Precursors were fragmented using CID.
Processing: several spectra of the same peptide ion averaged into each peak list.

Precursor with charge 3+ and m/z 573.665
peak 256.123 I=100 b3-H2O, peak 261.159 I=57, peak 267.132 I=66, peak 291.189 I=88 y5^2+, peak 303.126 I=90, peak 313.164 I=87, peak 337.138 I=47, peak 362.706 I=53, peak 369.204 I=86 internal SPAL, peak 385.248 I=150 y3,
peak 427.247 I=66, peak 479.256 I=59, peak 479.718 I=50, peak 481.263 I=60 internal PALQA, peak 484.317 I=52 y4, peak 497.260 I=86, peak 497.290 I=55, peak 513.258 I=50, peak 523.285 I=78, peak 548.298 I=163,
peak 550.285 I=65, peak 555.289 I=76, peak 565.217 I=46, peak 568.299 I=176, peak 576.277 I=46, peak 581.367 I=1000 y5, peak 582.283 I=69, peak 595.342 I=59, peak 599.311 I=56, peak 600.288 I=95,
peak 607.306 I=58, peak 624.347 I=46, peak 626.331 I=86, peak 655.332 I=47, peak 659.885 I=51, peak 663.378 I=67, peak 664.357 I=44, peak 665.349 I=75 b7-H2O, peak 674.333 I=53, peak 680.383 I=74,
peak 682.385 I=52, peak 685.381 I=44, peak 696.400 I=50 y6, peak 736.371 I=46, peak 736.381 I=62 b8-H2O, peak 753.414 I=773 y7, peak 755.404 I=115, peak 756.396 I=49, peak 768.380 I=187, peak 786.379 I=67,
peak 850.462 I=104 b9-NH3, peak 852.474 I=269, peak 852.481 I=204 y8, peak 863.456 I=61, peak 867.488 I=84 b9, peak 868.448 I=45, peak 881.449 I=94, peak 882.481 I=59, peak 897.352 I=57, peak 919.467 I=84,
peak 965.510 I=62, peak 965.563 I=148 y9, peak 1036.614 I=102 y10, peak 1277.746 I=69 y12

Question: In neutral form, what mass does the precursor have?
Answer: That works out to 1717.973 Da: (m/z − 1.00728) × 3.

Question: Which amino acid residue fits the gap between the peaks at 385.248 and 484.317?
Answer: gap=99.069; residue=valine (V); residue mass=99.068

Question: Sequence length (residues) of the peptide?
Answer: It contains 17 residues.

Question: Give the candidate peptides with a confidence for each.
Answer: SVSPALQAIVGDPVIPR (99%)

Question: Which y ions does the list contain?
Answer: y3, y4, y5, y6, y7, y8, y9, y10 and y12.

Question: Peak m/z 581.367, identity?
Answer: The ion y5 accounts for m/z 581.367: the last 5 residues (PVIPR), charge 1+.

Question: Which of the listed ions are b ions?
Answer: b9.

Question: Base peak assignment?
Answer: The peak at m/z 581.367 is the ion y5, which here means the last 5 residues (PVIPR), charge 1+.